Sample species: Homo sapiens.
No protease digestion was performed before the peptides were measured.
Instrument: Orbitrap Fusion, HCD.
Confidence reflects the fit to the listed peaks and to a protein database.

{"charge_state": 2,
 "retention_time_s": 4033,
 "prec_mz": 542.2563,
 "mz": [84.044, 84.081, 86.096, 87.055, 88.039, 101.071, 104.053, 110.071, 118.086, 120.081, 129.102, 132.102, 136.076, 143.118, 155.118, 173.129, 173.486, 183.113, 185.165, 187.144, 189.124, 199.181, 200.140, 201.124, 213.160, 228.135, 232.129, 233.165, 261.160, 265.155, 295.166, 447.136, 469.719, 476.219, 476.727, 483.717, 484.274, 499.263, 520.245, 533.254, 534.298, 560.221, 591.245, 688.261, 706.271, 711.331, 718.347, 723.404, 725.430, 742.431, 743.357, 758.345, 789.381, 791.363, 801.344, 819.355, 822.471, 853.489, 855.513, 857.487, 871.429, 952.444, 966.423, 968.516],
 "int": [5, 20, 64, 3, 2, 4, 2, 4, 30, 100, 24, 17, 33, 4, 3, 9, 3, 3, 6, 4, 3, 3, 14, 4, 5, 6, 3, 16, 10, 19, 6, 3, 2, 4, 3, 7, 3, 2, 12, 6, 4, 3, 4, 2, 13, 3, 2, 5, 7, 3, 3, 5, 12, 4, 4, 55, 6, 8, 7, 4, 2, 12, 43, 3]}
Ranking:
  KMTDDDLFV	near certain, 99%
PTMs: none | Calculated mass: 1082.4954 Da | Share of listed intensity explained: 59% | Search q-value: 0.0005 | Species: Homo sapiens
What each peak is: y1+ 118.086, y2+ 265.155, b4+ 476.219, b5+ 591.245, b6+ 706.271, b7+ 819.355, b8+ 966.423, b8++ 483.717, b6-H2O+ 688.261, b7-H2O+ 801.344, a7+ 791.363, precursor-H2O++ 533.254, int. LF-CO 233.165, int. LF 261.160, int. TDDD 447.136, immonium K-NH3 84.081, immonium L/I 86.096, immonium D 88.039, immonium M 104.053, immonium F 120.081
Likely also present: NLDRLIQNV (2+), giving b2+ 228.135, y2+ 232.129, b4+ 499.263, b6+ 725.430, b7+ 853.489, y7+ 857.487